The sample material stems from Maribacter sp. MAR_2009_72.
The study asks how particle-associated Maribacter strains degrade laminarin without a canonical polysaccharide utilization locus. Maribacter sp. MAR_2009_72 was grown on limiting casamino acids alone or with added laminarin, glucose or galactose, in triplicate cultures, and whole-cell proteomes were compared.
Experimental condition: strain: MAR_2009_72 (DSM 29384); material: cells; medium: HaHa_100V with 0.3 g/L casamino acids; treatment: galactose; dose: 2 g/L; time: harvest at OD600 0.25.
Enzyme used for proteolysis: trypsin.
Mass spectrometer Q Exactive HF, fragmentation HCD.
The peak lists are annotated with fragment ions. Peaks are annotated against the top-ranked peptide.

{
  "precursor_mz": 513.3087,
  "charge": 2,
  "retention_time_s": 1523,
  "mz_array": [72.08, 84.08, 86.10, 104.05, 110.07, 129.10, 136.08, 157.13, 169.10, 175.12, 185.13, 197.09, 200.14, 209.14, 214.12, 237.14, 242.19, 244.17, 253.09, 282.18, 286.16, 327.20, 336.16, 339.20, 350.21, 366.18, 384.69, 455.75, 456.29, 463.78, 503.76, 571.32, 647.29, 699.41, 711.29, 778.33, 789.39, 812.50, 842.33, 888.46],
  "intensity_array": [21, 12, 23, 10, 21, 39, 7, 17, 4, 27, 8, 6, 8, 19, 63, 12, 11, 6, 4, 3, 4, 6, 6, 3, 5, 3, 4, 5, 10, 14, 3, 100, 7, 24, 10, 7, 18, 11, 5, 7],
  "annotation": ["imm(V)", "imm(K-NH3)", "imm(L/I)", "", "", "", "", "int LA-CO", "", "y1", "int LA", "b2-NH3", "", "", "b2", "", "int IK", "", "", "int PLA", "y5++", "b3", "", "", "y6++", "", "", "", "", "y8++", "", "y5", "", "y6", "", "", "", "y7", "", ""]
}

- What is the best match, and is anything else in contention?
  VNIKPLADR
Chance of being right: 99%
Could also be: -

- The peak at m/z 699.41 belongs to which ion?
  m/z 699.41 represents y6, namely the last 6 residues (KPLADR), charge 1+.

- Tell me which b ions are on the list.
  b2 and b3.

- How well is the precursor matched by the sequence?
  Calculated m/z 513.3087 implies an error of -0.1 ppm.

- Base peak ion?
  Assignment for m/z 571.32: y5, i.e. the last 5 residues (PLADR), charge 1+.